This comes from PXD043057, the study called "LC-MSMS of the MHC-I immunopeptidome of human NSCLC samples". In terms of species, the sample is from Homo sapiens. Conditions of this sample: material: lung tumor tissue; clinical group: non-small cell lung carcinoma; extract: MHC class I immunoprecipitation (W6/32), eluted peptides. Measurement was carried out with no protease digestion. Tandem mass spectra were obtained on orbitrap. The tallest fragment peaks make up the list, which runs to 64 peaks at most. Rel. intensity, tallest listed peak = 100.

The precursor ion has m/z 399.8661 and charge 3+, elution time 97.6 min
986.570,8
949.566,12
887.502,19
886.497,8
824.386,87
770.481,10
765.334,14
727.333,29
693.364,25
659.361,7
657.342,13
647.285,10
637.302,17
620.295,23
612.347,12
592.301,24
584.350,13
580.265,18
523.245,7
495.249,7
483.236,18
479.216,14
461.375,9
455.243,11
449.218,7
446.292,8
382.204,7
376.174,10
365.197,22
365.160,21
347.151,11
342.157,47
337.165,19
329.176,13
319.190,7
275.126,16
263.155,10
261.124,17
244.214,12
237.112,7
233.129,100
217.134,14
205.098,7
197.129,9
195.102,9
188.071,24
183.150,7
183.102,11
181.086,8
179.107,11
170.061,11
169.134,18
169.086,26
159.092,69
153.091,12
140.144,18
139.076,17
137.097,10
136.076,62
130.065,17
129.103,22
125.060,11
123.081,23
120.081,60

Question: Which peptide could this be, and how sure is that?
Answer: LPYPFTHHW
Conf.: near certain

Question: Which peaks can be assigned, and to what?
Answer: 120.08: Imm-F, 136.08: Imm-Y, 159.09: Imm-W, 183.15: a2+, 205.10: y1+, 342.16: y2+, 376.17: int THH, 479.22: y3+, 483.24: int PFTH, 523.25: int FTHH, 580.27: y4+, 620.30: int PFTHH, 727.33: y5+, 824.39: y6+

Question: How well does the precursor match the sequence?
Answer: Error in ppm: -0.2 (calculated m/z 399.8662).

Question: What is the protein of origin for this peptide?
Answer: U3 small nucleolar RNA-associated protein 14 homolog A (UTP14A, Q9BVJ6), residues 685 to 693.